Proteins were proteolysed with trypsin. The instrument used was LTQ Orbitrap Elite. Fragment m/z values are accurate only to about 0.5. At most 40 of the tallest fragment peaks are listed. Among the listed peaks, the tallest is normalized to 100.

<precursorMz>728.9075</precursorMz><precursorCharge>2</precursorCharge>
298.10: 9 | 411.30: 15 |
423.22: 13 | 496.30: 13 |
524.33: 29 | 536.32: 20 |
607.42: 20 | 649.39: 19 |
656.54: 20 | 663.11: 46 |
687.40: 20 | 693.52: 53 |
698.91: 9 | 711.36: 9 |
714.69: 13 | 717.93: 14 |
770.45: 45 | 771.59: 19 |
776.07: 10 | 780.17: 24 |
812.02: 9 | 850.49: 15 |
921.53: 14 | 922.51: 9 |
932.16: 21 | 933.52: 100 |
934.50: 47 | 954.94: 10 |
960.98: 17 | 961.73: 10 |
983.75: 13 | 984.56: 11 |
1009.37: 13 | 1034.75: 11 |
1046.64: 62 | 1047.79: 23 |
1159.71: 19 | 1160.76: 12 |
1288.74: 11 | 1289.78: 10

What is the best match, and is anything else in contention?
APELLYYAIIYK, 0.99

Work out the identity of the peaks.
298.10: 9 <b3> | 411.30: 15 <b4> |
423.22: 13 <y3> | 496.30: 13 <a5> |
524.33: 29 <b5> | 536.32: 20 <y4> |
607.42: 20 <y5> | 649.39: 19 <n/a> |
656.54: 20 <n/a> | 663.11: 46 <n/a> |
687.40: 20 <b6> | 693.52: 53 <y11 2+> |
698.91: 9 <n/a> | 711.36: 9 <n/a> |
714.69: 13 <n/a> | 717.93: 14 <n/a> |
770.45: 45 <y6> | 771.59: 19 <y6 13C> |
776.07: 10 <n/a> | 780.17: 24 <n/a> |
812.02: 9 <n/a> | 850.49: 15 <b7> |
921.53: 14 <b8> | 922.51: 9 <b8 13C> |
932.16: 21 <n/a> | 933.52: 100 <y7> |
934.50: 47 <y7 13C> | 954.94: 10 <n/a> |
960.98: 17 <n/a> | 961.73: 10 <n/a> |
983.75: 13 <n/a> | 984.56: 11 <n/a> |
1009.37: 13 <n/a> | 1034.75: 11 <n/a> |
1046.64: 62 <y8> | 1047.79: 23 <y8 13C> |
1159.71: 19 <y9> | 1160.76: 12 <y9 13C> |
1288.74: 11 <y10> | 1289.78: 10 <y10 13C>

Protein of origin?
Albumin (ALB, P08835), residues 174 to 185 (shared; other genes: 26).